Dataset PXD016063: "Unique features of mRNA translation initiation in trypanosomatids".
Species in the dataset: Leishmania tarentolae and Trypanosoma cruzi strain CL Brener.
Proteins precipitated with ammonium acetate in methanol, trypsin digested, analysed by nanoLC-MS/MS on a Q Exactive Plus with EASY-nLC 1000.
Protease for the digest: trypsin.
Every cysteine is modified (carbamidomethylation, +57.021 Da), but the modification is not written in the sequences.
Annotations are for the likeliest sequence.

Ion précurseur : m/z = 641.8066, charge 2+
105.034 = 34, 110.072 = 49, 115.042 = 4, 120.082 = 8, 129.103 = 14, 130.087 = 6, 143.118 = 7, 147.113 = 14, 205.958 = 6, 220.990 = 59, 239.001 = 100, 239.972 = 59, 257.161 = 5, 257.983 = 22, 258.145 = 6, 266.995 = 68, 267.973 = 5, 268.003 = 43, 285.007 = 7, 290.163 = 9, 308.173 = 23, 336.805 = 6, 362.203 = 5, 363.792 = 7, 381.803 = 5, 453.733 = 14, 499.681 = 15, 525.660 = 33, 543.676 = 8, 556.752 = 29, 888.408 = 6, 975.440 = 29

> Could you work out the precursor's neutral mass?
Neutral mass: 1281.599 Da; formula: (m/z − 1.00728) × 2.

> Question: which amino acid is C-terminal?
It is lysine (K).

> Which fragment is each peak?
147.113 y1+ +K
362.203 y3+ +SQ
888.408 y7+
975.440 y8+ +S
556.752 y9++ +H
308.173 b3+ +GLH
129.103 y1-H2O+
130.087 y1-NH3+
257.161 y2-H2O+
258.145 y2-NH3+
290.163 b3-H2O+
143.118 a2+
110.072 imm H
120.082 imm F

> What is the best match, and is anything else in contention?
GLHSESYFSQK
Confidence in the match: high